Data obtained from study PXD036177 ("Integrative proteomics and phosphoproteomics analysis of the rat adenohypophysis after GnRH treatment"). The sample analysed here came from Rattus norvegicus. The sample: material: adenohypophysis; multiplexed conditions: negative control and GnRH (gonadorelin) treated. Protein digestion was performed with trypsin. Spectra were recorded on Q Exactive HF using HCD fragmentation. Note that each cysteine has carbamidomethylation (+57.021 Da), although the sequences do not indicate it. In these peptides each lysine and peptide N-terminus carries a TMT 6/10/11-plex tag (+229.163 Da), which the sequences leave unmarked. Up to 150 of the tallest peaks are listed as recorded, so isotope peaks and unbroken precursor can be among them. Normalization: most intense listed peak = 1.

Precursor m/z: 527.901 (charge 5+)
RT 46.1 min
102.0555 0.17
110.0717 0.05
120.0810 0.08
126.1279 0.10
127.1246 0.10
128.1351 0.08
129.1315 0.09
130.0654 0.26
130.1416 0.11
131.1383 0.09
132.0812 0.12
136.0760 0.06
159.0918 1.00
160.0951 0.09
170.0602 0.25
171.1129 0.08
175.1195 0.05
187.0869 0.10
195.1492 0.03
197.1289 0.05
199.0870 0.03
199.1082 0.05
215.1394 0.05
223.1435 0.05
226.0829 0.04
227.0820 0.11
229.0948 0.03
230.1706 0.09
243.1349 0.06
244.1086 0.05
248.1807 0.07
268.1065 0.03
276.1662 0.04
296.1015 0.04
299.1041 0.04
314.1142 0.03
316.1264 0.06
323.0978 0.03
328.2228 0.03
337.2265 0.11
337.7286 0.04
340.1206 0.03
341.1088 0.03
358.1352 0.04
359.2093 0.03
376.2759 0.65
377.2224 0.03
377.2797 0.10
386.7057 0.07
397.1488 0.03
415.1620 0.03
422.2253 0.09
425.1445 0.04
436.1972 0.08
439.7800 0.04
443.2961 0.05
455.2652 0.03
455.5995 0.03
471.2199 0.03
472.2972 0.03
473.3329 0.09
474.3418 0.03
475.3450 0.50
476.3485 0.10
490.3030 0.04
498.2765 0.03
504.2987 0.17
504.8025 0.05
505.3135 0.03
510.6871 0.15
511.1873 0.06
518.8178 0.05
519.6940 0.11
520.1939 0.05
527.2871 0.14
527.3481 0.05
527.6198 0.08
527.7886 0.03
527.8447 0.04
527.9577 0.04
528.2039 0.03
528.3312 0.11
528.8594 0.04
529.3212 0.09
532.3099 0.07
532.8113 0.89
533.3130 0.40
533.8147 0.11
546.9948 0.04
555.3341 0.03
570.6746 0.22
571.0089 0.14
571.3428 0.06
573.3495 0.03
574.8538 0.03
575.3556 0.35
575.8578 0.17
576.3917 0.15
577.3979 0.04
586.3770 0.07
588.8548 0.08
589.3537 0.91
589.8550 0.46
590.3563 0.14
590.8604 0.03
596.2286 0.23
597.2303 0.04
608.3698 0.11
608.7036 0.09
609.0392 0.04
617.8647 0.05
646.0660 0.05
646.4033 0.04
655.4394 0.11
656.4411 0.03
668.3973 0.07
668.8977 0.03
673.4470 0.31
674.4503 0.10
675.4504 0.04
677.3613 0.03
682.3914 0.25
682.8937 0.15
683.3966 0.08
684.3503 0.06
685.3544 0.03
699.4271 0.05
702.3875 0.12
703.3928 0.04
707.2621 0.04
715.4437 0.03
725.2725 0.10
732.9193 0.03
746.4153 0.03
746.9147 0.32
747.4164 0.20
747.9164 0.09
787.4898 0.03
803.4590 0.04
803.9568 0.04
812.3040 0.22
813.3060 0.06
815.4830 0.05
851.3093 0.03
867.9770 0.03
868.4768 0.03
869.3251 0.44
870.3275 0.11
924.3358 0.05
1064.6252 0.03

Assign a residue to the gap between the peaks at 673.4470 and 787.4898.
Delta = 114.0428; match: asparagine (N) (residue mass 114.0429).

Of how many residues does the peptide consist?
Peptide length = 17 residues.

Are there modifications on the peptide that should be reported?
None.

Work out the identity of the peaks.
y1 376.2759, y2 475.3450, y3 576.3917, y4 673.4470, y4(2+) 337.2265, y5 787.4898, b4(2+) 439.7800, b5(2+) 504.2987, b6 1064.6252, b6(2+) 532.8113, b7(2+) 589.3537, b8(2+) 682.3914, b9(2+) 746.9147, b10(2+) 803.4590, b11(2+) 867.9770, y4-H2O 655.4394, y4-H2O(2+) 328.2228, internal GL 171.1129, internal PT 199.1082, internal EI-CO 215.1394, internal NN 229.0948, internal EI 243.1349, internal ENN 358.1352, internal IENN 471.2199, Imm-E 102.0555, Imm-F 120.0810, Imm-W 159.0918, cleaved tag 230.1706, reporter ion 126.1279, reporter ion 127.1246, reporter ion 128.1351, reporter ion 129.1315, reporter ion 130.1416, reporter ion 131.1383, Imm-W M+1 160.0951, y4(2+) M+1 337.7286, y1 M+1 377.2797, y2 M+1 476.3485, b5(2+) M+1 504.8025, b6(2+) M+1 533.3130, b6(2+) M+2 533.8147, y3 M+1 577.3979, b7(2+) M+1 589.8550, b7(2+) M+2 590.3563, b7(2+) M+3 590.8604, y4-H2O M+1 656.4411, y4 M+1 674.4503, y4 M+2 675.4504, b8(2+) M+1 682.8937, b8(2+) M+2 683.3966, b9(2+) M+1 747.4164, b9(2+) M+2 747.9164, b10(2+) M+1 803.9568, b11(2+) M+1 868.4768

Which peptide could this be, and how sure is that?
KGFSEGLWEIENNPTVK
Est. probability: 0.99

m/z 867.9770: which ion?
m/z 867.9770 corresponds to b11(2+), i.e. the first 11 residues (KGFSEGLWEIE), charge 2+.

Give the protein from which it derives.
Hepatoma-derived growth factor (Hdgf, Q8VHK7), residues 80 to 96.

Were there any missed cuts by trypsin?
1 (after K1).

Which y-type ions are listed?
y1, y2, y3, y4 and y5.